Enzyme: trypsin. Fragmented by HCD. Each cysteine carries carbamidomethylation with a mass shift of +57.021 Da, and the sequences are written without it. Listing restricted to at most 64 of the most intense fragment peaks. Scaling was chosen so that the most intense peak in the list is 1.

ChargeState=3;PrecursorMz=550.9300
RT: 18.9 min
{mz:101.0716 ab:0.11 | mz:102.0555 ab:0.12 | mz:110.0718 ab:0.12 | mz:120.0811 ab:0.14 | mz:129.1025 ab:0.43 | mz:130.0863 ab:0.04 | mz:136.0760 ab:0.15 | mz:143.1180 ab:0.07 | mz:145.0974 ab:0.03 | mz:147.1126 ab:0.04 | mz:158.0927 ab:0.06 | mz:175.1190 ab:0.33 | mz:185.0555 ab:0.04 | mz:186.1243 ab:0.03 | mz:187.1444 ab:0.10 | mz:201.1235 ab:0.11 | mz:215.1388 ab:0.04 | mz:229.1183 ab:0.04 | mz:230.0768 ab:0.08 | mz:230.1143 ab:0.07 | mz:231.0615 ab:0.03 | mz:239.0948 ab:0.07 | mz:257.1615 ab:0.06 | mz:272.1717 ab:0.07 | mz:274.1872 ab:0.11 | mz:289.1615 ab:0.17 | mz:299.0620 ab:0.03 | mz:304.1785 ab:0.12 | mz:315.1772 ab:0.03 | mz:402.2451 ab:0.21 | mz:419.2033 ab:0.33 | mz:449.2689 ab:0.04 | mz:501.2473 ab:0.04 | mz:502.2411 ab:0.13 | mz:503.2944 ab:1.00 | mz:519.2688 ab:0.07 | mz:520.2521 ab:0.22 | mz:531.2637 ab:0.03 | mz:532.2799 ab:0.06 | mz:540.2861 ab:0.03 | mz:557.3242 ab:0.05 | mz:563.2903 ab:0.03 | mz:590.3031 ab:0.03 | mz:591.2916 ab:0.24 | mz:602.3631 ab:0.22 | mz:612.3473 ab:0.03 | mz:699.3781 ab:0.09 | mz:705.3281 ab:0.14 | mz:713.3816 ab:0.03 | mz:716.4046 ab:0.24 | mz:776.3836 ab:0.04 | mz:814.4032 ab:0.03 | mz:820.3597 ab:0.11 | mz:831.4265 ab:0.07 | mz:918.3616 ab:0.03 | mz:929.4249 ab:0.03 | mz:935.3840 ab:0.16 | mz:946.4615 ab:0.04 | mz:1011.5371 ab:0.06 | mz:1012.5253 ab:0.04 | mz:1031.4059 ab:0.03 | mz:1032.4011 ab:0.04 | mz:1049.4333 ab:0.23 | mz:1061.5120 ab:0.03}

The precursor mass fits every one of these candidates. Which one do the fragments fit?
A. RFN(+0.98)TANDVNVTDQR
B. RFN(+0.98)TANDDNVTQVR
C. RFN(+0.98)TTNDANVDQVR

B fits best. Ion types: b and y; matched: 9 for A, 16 for B and 6 for C.

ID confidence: high
Peak annotations: 503.2944 [y4] | 419.2033 [b3] | 175.1190 [y1] | 591.2916 [b5] | 716.4046 [y6] | 1049.4333 [b9] | 520.2521 [b4] | 602.3631 [y5] | 402.2451 [y3] | 935.3840 [b8] | 705.3281 [b6] | 120.0811 [imm. F] | 502.2411 [b4-H2O] | 304.1785 [b2] | 820.3597 [b7] | 274.1872 [y2] | 201.1235 [internal VT] | 101.0716 [imm. Q] | 699.3781 [y6-NH3] | 230.0768 [internal ND] | 230.1143 [internal TQ] | 831.4265 [y7] | 257.1615 [y2-NH3] | 158.0927 [y1-NH3] | 1032.4011 [b9-NH3] | 946.4615 [y8] | 918.3616 [b8-NH3] | 814.4032 [y7-NH3] | 1031.4059 [b9-H2O] | 929.4249 [y8-NH3] | 231.0615 [internal DD] | 563.2903 [a5]